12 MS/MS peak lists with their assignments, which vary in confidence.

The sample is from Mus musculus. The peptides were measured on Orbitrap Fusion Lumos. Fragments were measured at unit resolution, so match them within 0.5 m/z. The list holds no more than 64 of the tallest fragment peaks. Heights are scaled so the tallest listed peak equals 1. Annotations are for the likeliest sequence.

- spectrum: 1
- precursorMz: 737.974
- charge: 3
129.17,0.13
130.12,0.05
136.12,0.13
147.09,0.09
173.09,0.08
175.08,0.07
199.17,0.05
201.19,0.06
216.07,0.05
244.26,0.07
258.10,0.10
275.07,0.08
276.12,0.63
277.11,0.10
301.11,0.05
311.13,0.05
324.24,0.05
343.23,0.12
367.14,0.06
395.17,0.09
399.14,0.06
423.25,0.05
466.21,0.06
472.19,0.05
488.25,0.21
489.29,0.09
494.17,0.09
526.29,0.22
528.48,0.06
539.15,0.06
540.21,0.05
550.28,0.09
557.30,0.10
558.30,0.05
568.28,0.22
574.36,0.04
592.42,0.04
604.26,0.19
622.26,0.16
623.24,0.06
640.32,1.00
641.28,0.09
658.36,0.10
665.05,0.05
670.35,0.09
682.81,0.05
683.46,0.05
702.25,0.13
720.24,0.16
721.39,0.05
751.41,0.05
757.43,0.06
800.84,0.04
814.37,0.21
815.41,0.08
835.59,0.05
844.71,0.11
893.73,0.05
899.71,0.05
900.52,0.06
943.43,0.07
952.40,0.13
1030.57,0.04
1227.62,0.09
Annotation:
  175.08 y1
  276.12 y2
  488.25 y4
  201.19 b2
  395.17 b7 2+
  557.30 y5-H3PO4
  757.43 y7-H3PO4
  814.37 y8-H3PO4
  943.43 y9-H3PO4
  472.19 y9-H3PO4 2+
  1030.57 y10-H3PO4
  311.13 b3-H2O
  399.14 b4-NH3
  900.52 b9-NH3
  494.17 b10-H3PO4 2+
  173.09 a2
  301.11 a3
  258.10 y2-H2O or b5 2+
  670.35 y6-H3PO4 or b13-H2O 2+
  489.29 y4 13C
  815.41 y8-H3PO4 13C
Candidates: {"LSQSVHHGAS(+79.97)SEGSLS(+79.97)PDTR": "toss-up", "LSQSVHHGASS(+79.97)EGSLS(+79.97)PDTR": "long shot", "LSQS(+79.97)VHHGASSEGSLS(+79.97)PDTR": "long shot"}
The peaks do not settle the modification site.
Source protein: Actin-binding protein WASF3 (Wasf3, Q8VHI6)
Measured neutral mass: 2210.900 Da

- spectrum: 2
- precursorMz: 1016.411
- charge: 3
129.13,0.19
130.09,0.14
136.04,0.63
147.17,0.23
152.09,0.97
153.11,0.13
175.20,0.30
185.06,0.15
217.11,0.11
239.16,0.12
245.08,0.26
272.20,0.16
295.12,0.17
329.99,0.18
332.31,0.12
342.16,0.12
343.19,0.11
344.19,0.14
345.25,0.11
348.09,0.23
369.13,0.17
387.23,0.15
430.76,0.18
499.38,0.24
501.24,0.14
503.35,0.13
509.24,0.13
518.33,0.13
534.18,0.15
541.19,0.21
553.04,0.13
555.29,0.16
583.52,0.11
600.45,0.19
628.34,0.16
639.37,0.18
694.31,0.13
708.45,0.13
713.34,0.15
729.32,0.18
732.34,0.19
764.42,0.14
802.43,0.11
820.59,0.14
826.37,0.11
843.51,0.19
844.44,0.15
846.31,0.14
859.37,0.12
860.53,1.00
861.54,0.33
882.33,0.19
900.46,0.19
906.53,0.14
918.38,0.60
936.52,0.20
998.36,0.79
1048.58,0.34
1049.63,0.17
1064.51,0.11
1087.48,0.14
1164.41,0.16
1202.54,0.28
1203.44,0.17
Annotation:
  147.17 y1
  499.38 y4
  600.45 y5
  860.53 y7
  430.76 y7 2+
  1048.58 y9
  245.08 b2
  344.19 b3
  628.34 b5
  729.32 b6
  1087.48 b9
  1202.54 b10
  129.13 y1-H2O
  843.51 y7-NH3
  826.37 b7-H2O
  217.11 a2
  136.04 Imm-Y
  861.54 y7 13C
  1049.63 y9 13C
  1203.44 b10 13C
Candidates: {"DEVFHTDQDDPS(+79.97)SSDDEGMPYTRPVK": "toss-up", "DEVFHTDQDDPSSS(+79.97)DDEGMPYTRPVK": "long shot", "DEVFHTDQDDPSS(+79.97)SDDEGMPYTRPVK": "long shot"}
The peaks do not settle the modification site.
Source protein: WD repeat-containing protein 44 (Wdr44, Q6NVE8)
Measured neutral mass: 3046.211 Da

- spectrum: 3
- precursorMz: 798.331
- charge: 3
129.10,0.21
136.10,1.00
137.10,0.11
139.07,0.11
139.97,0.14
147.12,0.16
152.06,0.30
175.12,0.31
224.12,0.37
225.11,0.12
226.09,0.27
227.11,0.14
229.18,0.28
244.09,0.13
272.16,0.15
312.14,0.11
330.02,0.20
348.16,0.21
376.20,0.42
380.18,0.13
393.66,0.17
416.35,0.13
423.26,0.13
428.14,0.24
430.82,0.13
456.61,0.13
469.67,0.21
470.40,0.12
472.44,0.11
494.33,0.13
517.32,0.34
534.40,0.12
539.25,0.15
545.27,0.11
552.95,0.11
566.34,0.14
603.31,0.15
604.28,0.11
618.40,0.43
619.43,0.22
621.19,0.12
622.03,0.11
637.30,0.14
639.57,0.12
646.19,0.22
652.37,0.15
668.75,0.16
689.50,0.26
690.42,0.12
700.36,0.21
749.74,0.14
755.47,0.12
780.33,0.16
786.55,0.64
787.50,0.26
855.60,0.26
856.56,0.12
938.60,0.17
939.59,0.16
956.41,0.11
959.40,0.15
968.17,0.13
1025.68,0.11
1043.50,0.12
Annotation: none
Candidates: none found
Measured neutral mass: 2391.971 Da

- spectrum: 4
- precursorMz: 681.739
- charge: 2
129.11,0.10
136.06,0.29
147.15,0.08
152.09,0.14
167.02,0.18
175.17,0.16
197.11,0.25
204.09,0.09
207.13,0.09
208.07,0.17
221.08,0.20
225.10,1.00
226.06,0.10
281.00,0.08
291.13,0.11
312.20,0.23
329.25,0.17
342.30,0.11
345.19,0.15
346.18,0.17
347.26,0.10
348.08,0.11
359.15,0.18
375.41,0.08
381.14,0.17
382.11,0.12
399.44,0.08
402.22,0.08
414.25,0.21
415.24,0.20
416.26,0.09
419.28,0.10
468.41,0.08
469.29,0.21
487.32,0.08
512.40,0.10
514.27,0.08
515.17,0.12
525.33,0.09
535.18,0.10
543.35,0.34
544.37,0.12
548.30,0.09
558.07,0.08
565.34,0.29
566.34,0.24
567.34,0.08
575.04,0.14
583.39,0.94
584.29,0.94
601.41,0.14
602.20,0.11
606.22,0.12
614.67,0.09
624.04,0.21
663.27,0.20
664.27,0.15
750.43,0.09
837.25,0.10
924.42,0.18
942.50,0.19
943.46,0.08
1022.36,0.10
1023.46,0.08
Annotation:
  175.17 y1
  359.15 y3
  543.35 y5
  399.44 y7 2+
  225.10 b2
  312.20 b3
  525.33 y5-H2O
  207.13 b2-H2O
  381.14 b4-H2O
  197.11 a2
  544.37 y5 13C
Candidates: {"SHSSS(+79.97)SS(+79.97)PSPSR": "long shot", "SHSS(+79.97)SSS(+79.97)PSPSR": "long shot", "SHSSSS(+79.97)S(+79.97)PSPSR": "long shot", "SHSSS(+79.97)S(+79.97)SPSPSR": "long shot"}
The peaks do not settle the modification site.
Measured neutral mass: 1361.463 Da

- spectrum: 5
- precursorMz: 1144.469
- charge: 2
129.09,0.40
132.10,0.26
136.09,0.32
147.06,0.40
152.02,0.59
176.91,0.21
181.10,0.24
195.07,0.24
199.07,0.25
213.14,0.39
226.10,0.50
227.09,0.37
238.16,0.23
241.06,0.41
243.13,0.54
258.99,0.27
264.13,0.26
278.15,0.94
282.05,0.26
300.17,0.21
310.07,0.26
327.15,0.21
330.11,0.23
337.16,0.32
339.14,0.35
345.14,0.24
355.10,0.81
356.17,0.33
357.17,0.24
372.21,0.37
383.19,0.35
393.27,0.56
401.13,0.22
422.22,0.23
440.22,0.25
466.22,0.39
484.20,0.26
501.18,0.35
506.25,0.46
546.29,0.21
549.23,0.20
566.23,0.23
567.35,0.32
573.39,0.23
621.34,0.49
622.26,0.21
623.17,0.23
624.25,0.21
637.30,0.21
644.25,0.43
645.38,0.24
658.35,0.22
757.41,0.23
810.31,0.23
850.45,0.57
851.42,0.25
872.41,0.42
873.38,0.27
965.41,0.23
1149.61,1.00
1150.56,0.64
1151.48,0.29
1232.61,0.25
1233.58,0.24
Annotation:
  147.06 y1
  278.15 y2
  393.27 y3
  506.25 y4
  621.34 y5
  850.45 y7
  965.41 y8
  1149.61 y10
  258.99 b2
  501.18 b4
  129.09 y1-H2O
  1232.61 y11-H3PO4
  241.06 b2-H2O
  355.10 b3-H2O
  484.20 b4-NH3
  345.14 a3
  622.26 y5 13C
  851.42 y7 13C
  1150.56 y10 13C
  1233.58 y11-H3PO4 13C
Candidates: {"EENQTGPTTT(+79.97)PSDTQDLDMK": "toss-up", "EENQTGPT(+79.97)TTPSDTQDLDMK": "long shot", "EENQT(+79.97)GPTTTPSDTQDLDMK": "long shot", "EENQTGPTT(+79.97)TPSDTQDLDMK": "long shot"}
The peaks do not settle the modification site.
Source protein: Paralemmin-1 (Palm, Q9Z0P4)
Measured neutral mass: 2286.923 Da

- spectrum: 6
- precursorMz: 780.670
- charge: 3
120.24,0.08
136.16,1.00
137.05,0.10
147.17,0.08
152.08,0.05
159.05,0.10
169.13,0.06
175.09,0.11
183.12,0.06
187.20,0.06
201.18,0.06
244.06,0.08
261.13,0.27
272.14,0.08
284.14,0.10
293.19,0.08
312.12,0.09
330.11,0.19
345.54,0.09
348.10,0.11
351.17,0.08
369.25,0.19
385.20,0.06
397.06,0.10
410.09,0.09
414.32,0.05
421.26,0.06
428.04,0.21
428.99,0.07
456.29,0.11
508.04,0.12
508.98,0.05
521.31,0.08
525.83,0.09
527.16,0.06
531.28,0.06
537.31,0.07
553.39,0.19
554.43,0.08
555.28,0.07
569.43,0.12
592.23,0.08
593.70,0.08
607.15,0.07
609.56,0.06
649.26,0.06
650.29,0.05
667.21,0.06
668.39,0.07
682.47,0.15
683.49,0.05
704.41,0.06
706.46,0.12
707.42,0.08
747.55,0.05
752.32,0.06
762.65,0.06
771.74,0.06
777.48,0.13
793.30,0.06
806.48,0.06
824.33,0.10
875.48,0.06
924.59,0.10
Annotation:
  175.09 y1
  272.14 y2
  875.48 y9
  793.30 y15 2+
  201.18 b2
  553.39 b6
  668.39 b7
  592.23 y6-H3PO4
  649.26 y7-H3PO4
  706.46 y8-H3PO4
  924.59 y10-H3PO4
  183.12 b2-H2O
  824.33 b9-H3PO4
  369.25 y3 or b4
  120.24 Imm-F
Candidates: {"ISPAPSDSS(+79.97)PGELFAGGPGS(+79.97)PPR": "likely", "ISPAPSDS(+79.97)SPGELFAGGPGS(+79.97)PPR": "long shot", "IS(+79.97)PAPSDSSPGELFAGGPGS(+79.97)PPR": "long shot"}
The peaks do not settle the modification site.
Source protein: PH domain leucine-rich repeat-containing protein phosphatase 1 (Phlpp1, Q8CHE4)
Measured neutral mass: 2338.988 Da

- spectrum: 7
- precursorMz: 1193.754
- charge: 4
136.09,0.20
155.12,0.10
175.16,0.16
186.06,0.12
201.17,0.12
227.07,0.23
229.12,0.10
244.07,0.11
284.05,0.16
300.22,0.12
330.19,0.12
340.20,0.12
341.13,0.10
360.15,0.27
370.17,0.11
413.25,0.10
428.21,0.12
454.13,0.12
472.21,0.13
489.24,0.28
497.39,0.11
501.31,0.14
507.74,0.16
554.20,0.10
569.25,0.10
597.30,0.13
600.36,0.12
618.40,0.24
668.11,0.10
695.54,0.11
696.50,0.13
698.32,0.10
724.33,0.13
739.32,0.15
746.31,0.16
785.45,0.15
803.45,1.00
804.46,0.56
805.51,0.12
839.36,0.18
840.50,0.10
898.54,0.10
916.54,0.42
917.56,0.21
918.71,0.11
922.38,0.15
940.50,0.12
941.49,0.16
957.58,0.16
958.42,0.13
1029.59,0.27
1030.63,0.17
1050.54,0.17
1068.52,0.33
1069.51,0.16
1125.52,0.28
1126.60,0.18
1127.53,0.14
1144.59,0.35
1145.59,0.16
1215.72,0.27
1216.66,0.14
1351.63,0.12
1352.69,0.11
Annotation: none
Candidates: not identified
Measured neutral mass: 4770.987 Da

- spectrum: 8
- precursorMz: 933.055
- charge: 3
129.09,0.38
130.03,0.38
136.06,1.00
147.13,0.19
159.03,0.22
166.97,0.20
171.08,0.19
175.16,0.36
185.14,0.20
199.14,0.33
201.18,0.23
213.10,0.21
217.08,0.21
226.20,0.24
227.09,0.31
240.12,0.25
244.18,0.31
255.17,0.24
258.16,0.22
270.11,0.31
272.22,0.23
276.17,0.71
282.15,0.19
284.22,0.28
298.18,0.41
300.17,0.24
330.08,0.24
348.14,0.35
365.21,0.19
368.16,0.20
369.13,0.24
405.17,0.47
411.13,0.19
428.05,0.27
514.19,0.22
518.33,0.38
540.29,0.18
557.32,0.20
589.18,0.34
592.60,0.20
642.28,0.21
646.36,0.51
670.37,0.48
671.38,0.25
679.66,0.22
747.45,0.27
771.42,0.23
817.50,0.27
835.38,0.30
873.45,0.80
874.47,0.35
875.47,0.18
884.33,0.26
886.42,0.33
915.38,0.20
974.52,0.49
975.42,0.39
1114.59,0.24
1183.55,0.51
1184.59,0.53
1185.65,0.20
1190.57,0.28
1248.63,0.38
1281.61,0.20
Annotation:
  175.16 y1
  276.17 y2
  405.17 y3
  518.33 y4
  589.18 y5
  646.36 y6
  747.45 y7
  1281.61 b11
  258.16 y2-H2O
  873.45 y9-H3PO4
  974.52 y10-H3PO4
  1190.57 y12-H3PO4
  185.14 b2-H3PO4
  298.18 b3-H3PO4
  514.19 b5-H3PO4
  670.37 b6-H3PO4
  1183.55 b11-H3PO4
  642.28 b12-H3PO4 2+
  368.16 a3
  671.38 b6-H3PO4 13C
  874.47 y9-H3PO4 13C
  975.42 y10-H3PO4 13C
Candidates: {"S(+79.97)DISERPSVDDVESETGS(+79.97)TGALETR": "toss-up", "S(+79.97)DISERPSVDDVESET(+79.97)GSTGALETR": "long shot", "SDIS(+79.97)ERPSVDDVESETGS(+79.97)TGALETR": "long shot", "S(+79.97)DISERPSVDDVESETGST(+79.97)GALETR": "long shot"}
The peaks do not settle the modification site.
Measured neutral mass: 2796.143 Da

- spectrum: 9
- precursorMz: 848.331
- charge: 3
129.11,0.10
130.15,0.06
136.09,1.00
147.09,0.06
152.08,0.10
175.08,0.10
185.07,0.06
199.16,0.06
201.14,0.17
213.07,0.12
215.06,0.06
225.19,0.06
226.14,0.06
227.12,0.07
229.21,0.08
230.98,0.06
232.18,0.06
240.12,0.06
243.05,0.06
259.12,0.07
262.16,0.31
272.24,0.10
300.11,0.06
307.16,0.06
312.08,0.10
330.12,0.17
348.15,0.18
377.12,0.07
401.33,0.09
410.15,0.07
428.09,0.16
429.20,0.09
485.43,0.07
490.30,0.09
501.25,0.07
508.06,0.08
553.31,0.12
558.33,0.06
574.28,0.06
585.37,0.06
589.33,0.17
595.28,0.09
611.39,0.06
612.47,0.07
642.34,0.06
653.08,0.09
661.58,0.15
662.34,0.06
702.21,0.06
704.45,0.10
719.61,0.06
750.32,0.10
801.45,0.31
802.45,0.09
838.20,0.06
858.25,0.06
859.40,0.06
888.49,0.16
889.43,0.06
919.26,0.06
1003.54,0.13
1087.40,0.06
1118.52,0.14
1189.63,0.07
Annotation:
  175.08 y1
  262.16 y2
  377.12 y3
  490.30 y4
  589.33 y5
  801.45 y7
  401.33 y7 2+
  888.49 y8
  1003.54 y9
  1118.52 y10
  226.14 b2
  838.20 b6
  704.45 y6 or b11-H2O 2+
  136.09 Imm-Y
  802.45 y7 13C
  889.43 y8 13C
Candidates: {"KPDYS(+79.97)S(+79.97)SEEELDDSPDVLDSR": "long shot", "KPDYSS(+79.97)S(+79.97)EEELDDSPDVLDSR": "long shot", "KPDY(+79.97)S(+79.97)SSEEELDDSPDVLDSR": "long shot", "KPDYS(+79.97)SS(+79.97)EEELDDSPDVLDSR": "long shot"}
The peaks do not settle the modification site.
Measured neutral mass: 2541.971 Da

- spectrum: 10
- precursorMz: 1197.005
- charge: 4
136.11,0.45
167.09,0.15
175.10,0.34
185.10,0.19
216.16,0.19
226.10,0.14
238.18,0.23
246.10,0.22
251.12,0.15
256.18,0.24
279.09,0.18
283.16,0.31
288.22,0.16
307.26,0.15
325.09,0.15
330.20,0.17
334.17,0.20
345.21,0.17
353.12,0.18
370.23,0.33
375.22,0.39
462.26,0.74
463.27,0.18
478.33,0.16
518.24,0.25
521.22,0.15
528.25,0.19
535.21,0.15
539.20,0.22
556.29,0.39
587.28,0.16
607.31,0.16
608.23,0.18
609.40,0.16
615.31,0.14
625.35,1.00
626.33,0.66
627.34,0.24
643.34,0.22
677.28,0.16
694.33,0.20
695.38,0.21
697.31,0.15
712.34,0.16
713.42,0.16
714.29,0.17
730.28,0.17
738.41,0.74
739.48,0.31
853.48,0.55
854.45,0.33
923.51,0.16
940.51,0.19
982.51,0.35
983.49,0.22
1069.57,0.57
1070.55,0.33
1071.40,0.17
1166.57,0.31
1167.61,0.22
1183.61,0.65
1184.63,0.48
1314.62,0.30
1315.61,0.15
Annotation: none
Candidates: not identified
Measured neutral mass: 4783.991 Da

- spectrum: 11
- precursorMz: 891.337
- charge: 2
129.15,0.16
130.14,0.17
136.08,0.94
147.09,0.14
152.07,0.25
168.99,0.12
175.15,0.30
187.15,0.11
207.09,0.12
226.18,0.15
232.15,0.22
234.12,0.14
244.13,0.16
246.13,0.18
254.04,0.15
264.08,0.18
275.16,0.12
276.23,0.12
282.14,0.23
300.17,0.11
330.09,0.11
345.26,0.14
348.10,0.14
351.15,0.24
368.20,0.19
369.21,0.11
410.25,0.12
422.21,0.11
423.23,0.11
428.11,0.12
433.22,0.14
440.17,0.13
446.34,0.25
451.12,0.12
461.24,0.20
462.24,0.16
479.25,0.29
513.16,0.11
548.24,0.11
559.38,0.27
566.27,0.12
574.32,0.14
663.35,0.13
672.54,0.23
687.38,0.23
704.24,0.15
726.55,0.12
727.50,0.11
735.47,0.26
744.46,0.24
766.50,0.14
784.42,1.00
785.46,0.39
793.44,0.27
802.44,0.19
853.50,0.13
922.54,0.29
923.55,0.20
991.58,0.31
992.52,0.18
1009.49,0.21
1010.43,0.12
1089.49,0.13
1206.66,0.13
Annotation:
  175.15 y1
  232.15 y2
  345.26 y3
  446.34 y4
  559.38 y5
  687.38 y7
  784.42 y8
  282.14 b3
  369.21 b4
  766.50 y8-H2O
  853.50 y9-H3PO4
  264.08 b3-H2O
  351.15 b4-H2O
  479.25 b5-H2O
  566.27 b6-H3PO4
  785.46 y8 13C
Candidates: {"GSHSQS(+79.97)S(+79.97)S(+79.97)PGALTLGR": "very likely", "GSHS(+79.97)QSS(+79.97)S(+79.97)PGALTLGR": "long shot"}
The peaks do not settle the modification site.
Source protein: Synapsin-1 (Syn1, O88935)
Measured neutral mass: 1780.659 Da
Order not shown by the fragments: G1-H3, Q5-S8, G10-A11

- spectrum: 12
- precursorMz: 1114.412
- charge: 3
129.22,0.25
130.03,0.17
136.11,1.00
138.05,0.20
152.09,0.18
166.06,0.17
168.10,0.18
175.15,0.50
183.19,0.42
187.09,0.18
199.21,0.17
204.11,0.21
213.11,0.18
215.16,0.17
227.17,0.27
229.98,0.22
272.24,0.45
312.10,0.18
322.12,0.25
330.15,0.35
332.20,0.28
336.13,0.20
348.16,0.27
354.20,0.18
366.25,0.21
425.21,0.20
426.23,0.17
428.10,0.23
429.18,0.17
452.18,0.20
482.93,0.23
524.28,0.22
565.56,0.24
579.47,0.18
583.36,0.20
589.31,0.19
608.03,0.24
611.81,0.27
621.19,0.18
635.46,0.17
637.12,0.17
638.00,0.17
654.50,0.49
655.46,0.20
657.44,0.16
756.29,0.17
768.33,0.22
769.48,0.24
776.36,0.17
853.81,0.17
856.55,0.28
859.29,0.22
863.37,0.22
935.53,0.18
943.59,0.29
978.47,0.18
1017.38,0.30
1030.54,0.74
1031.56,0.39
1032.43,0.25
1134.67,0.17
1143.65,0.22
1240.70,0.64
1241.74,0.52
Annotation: none
Candidates: unassigned
Measured neutral mass: 3340.214 Da